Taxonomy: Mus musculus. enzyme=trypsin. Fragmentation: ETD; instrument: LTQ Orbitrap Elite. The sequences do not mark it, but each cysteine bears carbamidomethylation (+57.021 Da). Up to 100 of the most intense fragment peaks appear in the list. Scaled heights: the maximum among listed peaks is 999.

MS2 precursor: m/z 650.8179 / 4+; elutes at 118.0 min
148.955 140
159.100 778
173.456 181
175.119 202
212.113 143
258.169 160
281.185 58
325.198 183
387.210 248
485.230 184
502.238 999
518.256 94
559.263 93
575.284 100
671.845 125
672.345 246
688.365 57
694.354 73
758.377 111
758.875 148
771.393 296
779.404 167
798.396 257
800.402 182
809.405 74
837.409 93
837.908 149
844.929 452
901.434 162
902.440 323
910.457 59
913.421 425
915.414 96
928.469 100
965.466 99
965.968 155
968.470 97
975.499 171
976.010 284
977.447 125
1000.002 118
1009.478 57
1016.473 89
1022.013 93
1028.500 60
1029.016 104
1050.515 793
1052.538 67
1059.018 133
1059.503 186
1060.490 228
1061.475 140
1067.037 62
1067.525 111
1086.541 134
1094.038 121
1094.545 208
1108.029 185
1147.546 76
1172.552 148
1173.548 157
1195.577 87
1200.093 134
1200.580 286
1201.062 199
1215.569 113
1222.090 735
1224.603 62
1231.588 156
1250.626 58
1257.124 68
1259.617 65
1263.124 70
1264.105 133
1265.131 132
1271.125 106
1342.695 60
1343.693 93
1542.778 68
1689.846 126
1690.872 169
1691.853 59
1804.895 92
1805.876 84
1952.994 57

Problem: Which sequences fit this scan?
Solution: HGICVVDDFLGRETGQQIGDEVR [high]

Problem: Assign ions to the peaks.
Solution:
- z1, 159.100
- y1, 175.119
- c2, 212.113
- z2, 258.169
- c3, 325.198
- z3, 387.210
- c4, 485.230
- z4, 502.238
- y4, 518.256
- z5, 559.263
- z6, 672.345
- y6, 688.365
- c13++, 758.377
- c13++ 13C, 758.875
- z14++, 771.393
- c7, 798.396
- z7, 800.402
- c15++, 837.409
- c15++ 13C, 837.908
- z15++, 844.929
- c16++, 901.434
- z16++, 902.440
- c8, 913.421
- z8, 928.469
- c17++, 965.466
- c17++ 13C, 965.968
- z18++, 1009.478
- c18++, 1022.013
- c19++, 1050.515
- z19++, 1059.018
- c9, 1060.490
- z10, 1086.541
- c20++, 1108.029
- c21++, 1172.552
- z21++, 1195.577
- z11, 1215.569
- c22++, 1222.090
- y11, 1231.588
- z14+H, 1542.778
- z15+H, 1689.846

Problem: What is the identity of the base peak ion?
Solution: m/z 502.238 represents z4, namely the last 4 residues (DEVR), charge 1+.

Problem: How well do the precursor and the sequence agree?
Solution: The theoretical value, m/z 650.8185, yields a relative error of -0.9 ppm.